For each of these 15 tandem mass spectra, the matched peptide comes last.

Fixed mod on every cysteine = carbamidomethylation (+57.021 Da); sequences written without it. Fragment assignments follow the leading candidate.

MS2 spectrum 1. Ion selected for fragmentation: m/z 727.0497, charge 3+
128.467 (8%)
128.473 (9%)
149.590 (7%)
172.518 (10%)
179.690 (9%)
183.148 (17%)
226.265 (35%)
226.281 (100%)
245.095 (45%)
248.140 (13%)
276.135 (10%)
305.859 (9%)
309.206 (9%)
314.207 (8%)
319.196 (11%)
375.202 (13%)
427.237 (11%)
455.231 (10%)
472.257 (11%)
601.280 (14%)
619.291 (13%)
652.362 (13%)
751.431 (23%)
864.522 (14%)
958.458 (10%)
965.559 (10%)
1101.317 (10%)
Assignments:
- y3, 319.196
- y6, 652.362
- y7, 751.431
- y8, 864.522
- y9, 965.559
- b2, 276.135
- b3, 375.202
- b4, 472.257
- b5, 619.291
- b8, 958.458
- b4-NH3, 455.231
- b5-H2O, 601.280
- a2, 248.140
- int(TIV), 314.207
Peptide call: QFVPM[Oxidation]PIEQQTIVVYAATK
Probability correct: 0.90

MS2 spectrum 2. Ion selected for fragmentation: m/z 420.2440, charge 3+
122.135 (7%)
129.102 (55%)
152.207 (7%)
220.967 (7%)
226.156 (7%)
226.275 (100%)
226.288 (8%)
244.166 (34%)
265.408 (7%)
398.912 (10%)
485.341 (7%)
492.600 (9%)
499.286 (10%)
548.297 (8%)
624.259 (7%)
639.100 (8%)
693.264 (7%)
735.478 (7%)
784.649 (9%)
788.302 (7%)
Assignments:
- y2, 244.166
- y4, 485.341
- b4, 499.286
- y1-H2O, 129.102
- y2-H2O, 226.156
- b9-NH3 2+, 548.297
- precursor-CH4SO 3+, 398.912
Peptide call: KLQEM[Oxidation]QLKPK
Probability correct: 0.90

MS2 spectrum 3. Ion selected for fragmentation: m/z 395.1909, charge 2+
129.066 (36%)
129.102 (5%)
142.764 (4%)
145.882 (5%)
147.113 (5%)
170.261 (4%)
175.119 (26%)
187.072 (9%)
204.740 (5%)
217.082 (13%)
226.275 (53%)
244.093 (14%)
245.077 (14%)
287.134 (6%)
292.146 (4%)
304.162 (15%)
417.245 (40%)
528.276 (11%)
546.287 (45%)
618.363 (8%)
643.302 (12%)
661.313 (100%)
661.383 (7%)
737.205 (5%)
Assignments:
- y1, 175.119
- y2, 304.162
- y3, 417.245
- y4, 546.287
- y5, 661.313
- b2, 129.066
- b3, 244.093
- y2-NH3, 287.134
- y4-H2O, 528.276
- y5-H2O, 643.302
- int(AD), 187.072
- int(DE-CO), 217.082
- int(DE), 245.077
Peptide call: GADELER
Probability correct: 0.99

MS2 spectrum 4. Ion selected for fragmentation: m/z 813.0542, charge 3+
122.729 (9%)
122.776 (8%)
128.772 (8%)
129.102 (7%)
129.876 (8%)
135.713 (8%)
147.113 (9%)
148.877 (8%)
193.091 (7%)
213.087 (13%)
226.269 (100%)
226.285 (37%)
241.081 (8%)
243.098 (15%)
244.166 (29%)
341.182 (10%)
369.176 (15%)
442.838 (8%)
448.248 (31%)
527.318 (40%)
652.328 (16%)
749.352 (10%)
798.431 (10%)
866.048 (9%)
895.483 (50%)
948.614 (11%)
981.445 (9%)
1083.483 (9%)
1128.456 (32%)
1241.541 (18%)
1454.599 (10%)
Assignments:
- y1, 147.113
- y2, 244.166
- y5, 527.318
- y8, 798.431
- y9, 895.483
- y9 2+, 448.248
- b2, 243.098
- b10, 1128.456
- b11, 1241.541
- y1-H2O, 129.102
- b13-NH3, 1454.599
- int(PD), 213.087
- int(GVPS), 341.182
- int(PDGV), 369.176
Peptide call: [Acetyl]-AEETANEHGFIETAPDGVPSVPK
Probability correct: 0.90

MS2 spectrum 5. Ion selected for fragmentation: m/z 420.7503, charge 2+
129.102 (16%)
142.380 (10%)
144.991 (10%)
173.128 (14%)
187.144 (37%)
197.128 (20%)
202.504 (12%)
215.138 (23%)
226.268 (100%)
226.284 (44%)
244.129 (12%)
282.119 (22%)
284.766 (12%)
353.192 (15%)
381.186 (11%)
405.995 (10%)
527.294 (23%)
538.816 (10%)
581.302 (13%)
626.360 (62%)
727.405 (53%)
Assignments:
- y5, 527.294
- y6, 626.360
- y7, 727.405
- b2, 215.138
- y1-H2O, 129.102
- b2-H2O, 197.128
- a2, 187.144
- int(VGS), 244.129
- int(GSH), 282.119
- int(VGSH), 381.186
Peptide call: ITVGSHVK
Probability correct: 0.90

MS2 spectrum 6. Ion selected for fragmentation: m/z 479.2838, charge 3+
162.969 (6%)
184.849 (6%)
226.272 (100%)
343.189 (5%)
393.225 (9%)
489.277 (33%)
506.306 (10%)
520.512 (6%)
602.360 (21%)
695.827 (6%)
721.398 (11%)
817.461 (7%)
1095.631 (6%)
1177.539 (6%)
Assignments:
- y4, 489.277
- y5, 602.360
- b4, 393.225
- b5, 506.306
- b7, 721.398
- b8-NH3, 817.461
Peptide call: AIHAISQIIQSVR
Probability correct: 0.90

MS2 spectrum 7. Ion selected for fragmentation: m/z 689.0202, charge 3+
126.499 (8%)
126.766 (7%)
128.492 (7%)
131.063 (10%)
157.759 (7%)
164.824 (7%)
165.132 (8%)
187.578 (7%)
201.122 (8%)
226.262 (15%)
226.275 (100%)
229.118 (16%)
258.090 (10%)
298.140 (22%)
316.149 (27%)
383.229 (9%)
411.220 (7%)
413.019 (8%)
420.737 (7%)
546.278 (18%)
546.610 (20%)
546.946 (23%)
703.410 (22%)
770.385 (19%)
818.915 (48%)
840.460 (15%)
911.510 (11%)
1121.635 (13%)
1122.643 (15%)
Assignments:
- y7, 703.410
- y8, 840.460
- y8 2+, 420.737
- y9, 911.510
- y11, 1121.635
- y16 2+, 770.385
- y17 2+, 818.915
- b2, 229.118
- b3, 316.149
- b3-H2O, 298.140
- b4-H2O, 411.220
- a2, 201.122
- int(PC), 258.090
- y11 M+1, 1122.643
Peptide call: LDSLPCGGGSPLAHGLSTAVR
Probability correct: 0.90

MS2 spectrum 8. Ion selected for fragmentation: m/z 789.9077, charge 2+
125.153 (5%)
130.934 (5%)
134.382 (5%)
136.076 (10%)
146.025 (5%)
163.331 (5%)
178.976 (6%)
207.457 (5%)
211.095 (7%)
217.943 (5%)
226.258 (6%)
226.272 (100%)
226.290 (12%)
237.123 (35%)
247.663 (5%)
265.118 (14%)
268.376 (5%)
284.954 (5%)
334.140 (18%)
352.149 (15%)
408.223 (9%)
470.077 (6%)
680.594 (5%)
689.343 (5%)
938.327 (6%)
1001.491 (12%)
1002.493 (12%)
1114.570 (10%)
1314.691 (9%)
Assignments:
- y3, 408.223
- y8, 1001.491
- y9, 1114.570
- y11, 1314.691
- b2, 265.118
- b3, 352.149
- b3-H2O, 334.140
- a2, 237.123
- immonium Y, 136.076
- y8 M+1, 1002.493
Peptide call: TYSILTESIYNFK
Probability correct: 0.90

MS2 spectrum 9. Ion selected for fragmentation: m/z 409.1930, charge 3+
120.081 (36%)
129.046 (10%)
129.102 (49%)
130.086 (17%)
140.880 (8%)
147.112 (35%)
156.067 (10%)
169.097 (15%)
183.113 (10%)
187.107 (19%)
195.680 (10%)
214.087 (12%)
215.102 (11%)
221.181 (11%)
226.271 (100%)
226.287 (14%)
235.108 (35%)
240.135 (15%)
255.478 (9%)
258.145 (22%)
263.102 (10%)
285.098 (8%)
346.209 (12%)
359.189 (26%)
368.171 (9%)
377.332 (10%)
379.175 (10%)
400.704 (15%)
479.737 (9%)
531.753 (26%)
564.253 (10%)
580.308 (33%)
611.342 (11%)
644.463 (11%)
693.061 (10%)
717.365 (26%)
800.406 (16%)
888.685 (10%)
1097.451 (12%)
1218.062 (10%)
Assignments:
- y1, 147.112
- y3, 346.209
- y5, 580.308
- y6, 717.365
- y6 2+, 359.189
- b2, 215.102
- y1-H2O, 129.102
- y1-NH3, 130.086
- y2-NH3, 258.145
- y7-CH4SO, 800.406
- a2, 187.107
- immonium F, 120.081
Peptide call: VDFM[Oxidation]HSFAQK
Probability correct: 0.99

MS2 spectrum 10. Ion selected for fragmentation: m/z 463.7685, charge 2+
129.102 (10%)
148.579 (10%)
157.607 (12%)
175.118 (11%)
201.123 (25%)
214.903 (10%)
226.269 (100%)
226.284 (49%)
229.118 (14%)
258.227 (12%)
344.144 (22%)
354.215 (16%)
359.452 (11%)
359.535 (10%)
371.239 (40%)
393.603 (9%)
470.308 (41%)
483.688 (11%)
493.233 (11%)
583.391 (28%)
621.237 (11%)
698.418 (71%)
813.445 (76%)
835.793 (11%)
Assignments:
- y1, 175.118
- y3, 371.239
- y4, 470.308
- y5, 583.391
- y6, 698.418
- y7, 813.445
- b2, 229.118
- b3, 344.144
- y3-NH3, 354.215
- a2, 201.123
Peptide call: IDDIVPVR
Probability correct: 0.99

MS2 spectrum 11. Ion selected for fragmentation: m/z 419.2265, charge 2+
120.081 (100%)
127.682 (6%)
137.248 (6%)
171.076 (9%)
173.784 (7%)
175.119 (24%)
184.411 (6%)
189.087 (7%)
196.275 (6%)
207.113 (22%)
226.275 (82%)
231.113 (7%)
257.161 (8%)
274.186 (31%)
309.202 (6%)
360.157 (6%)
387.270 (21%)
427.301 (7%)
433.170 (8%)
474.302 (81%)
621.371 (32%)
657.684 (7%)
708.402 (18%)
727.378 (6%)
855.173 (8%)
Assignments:
- y1, 175.119
- y2, 274.186
- y3, 387.270
- y4, 474.302
- y5, 621.371
- y6, 708.402
- y2-NH3, 257.161
- b4-H2O, 433.170
- a2, 189.087
- immonium F, 120.081
Peptide call: ESFSIVR
Probability correct: 0.99

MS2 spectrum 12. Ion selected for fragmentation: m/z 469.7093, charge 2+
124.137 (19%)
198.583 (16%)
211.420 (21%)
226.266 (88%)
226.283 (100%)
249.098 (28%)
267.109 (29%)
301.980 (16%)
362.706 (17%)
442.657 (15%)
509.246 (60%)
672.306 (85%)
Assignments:
- y5, 509.246
- y6, 672.306
- b2, 267.109
- b2-H2O, 249.098
Peptide call: [Acetyl]-SHYGGGYR
Probability correct: 0.90

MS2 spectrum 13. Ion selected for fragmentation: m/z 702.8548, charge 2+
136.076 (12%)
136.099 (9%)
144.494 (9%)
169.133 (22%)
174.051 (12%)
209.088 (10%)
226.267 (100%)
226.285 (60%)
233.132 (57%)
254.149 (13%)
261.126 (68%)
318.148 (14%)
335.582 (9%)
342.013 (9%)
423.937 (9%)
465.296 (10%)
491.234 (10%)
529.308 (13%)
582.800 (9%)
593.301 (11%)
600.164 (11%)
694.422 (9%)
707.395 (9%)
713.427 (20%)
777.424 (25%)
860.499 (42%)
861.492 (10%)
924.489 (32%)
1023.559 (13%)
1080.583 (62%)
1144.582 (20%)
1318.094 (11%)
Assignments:
- y5, 593.301
- y7, 777.424
- y8, 924.489
- y10, 1144.582
- b2, 261.126
- b3, 318.148
- y5-CH4SO, 529.308
- y7-CH4SO, 713.427
- y8-CH4SO, 860.499
- y9-CH4SO, 1023.559
- y10-CH4SO, 1080.583
- b3-CH4SO, 254.149
- a2, 233.132
- immonium Y, 136.076
Peptide call: M[Oxidation]LGYFALTGLM[Oxidation]R
Probability correct: 0.90

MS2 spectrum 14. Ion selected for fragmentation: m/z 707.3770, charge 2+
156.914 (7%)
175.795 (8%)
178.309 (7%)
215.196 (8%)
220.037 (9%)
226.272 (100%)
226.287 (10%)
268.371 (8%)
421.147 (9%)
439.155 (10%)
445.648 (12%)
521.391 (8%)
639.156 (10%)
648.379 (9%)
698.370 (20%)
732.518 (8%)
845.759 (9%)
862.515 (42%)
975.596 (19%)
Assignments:
- y5, 648.379
- y7, 862.515
- y8, 975.596
- b4, 439.155
- b4-H2O, 421.147
- precursor-H2O 2+, 698.370
Peptide call: EGDHLTLLNVFR
Probability correct: 0.90

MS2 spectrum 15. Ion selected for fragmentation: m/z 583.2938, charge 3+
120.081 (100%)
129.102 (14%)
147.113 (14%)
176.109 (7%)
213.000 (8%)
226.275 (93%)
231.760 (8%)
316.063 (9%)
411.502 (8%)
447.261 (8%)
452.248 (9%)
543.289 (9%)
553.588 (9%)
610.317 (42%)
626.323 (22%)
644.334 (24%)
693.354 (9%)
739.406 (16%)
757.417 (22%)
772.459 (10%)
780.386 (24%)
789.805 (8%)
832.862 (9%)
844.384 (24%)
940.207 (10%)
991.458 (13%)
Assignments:
- y1, 147.113
- y4, 452.248
- y6, 610.317
- y8, 844.384
- y9, 991.458
- b5, 543.289
- b6, 644.334
- b7, 757.417
- y1-H2O, 129.102
- y7-CH4SO, 693.354
- y8-CH4SO, 780.386
- b6-H2O, 626.323
- b7-H2O, 739.406
- immonium F, 120.081
Peptide call: KTQNATIFSM[Oxidation]GTSAFK
Probability correct: 0.90

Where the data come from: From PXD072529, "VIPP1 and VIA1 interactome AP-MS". The study covers Synechocystis sp. PCC 6803 and Chlamydomonas reinhardtii. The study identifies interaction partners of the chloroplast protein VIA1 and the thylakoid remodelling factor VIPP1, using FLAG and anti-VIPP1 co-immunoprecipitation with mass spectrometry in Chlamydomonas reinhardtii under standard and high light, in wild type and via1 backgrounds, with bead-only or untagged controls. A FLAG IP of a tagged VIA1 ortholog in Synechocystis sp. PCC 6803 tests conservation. Conditions of this sample: extract: co-immunoprecipitation eluate, in-gel trypsin digest. Digestion protease: trypsin. Fragmentation by HCD.